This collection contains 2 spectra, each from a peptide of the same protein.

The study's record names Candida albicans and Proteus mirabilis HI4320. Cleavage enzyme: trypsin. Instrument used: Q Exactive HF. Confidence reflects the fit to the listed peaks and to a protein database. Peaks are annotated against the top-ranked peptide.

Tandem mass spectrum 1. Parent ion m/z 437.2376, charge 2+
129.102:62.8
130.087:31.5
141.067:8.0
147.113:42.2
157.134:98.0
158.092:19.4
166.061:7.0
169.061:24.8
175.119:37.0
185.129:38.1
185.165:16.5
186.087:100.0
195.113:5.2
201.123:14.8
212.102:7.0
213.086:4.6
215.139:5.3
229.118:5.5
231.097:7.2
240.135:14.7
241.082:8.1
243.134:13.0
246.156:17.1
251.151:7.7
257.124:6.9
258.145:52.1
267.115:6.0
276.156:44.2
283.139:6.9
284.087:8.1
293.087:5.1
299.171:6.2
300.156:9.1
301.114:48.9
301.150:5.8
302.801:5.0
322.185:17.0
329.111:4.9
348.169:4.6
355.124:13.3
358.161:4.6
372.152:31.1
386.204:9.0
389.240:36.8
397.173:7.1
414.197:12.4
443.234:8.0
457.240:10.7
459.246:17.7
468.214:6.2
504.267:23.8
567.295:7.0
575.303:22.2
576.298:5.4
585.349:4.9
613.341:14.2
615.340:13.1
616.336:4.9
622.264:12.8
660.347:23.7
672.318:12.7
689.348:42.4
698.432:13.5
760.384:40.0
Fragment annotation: y1-H2O at 129.102, y1-NH3 at 130.087, y1 at 147.113, a2 at 157.134, internal-AN-CO at 158.092, b2 at 185.129, internal-AN at 186.087, internal-DI-CO at 201.123, internal-IE-CO at 215.139, internal-DI at 229.118, internal-IE at 243.134, internal-ANA at 257.124, y2-H2O at 258.145, y2 at 276.156, b3 at 299.171, internal-ADI at 300.156, internal-NAD at 301.114, internal-DIE at 358.161, internal-ANAD at 372.152, y3 at 389.240, internal-NADI at 414.197, b5-NH3 at 468.214, y4 at 504.267, y5 at 575.303, y6-NH3 at 672.318, y6 at 689.348, y7 at 760.384
Best hit: LANADIEK
Match confidence: very high

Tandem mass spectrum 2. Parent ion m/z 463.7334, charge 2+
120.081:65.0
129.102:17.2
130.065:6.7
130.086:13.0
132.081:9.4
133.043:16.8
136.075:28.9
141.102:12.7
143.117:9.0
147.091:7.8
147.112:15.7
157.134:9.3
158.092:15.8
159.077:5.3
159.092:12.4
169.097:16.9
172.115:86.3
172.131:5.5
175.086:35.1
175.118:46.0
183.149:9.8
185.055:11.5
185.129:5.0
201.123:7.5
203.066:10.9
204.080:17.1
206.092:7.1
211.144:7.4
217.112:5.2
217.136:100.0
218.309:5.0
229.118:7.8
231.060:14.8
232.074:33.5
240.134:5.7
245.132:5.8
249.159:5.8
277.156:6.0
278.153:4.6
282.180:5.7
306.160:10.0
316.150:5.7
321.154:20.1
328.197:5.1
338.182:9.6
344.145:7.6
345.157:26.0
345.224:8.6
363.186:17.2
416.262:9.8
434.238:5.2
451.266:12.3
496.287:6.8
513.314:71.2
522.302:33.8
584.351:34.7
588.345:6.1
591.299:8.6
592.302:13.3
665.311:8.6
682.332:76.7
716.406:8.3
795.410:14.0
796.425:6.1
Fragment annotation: immonium C(cam) at 133.043, immonium Y at 136.075, y1-NH3 at 158.092, y1 at 175.118, a2 at 217.136, b2 at 245.132, y2-NH3 at 321.154, y2 at 338.182, internal-IC(+57.02)A at 345.157, y3-NH3 at 434.238, y3 at 451.266, y4 at 522.302, y5-NH3 at 665.311, y5 at 682.332, y6 at 795.410
Best hit: MIC(+57.02)AIYR
Match confidence: very high
Another precursor seems to contribute: DDIAPALGR (2+), giving b2 at 231.060, b3 at 344.145, y3 at 345.224, y4 at 416.262, y5 at 513.314, y6 at 584.351

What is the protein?
YcgL domain-containing protein PMI1171 (PMI1171, B4EVV8, Proteus mirabilis).

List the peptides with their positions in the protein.
MICAIYR (3-9), LANADIEK (54-61).

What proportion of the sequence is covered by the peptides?
In residues: 15 of 97, or 15%.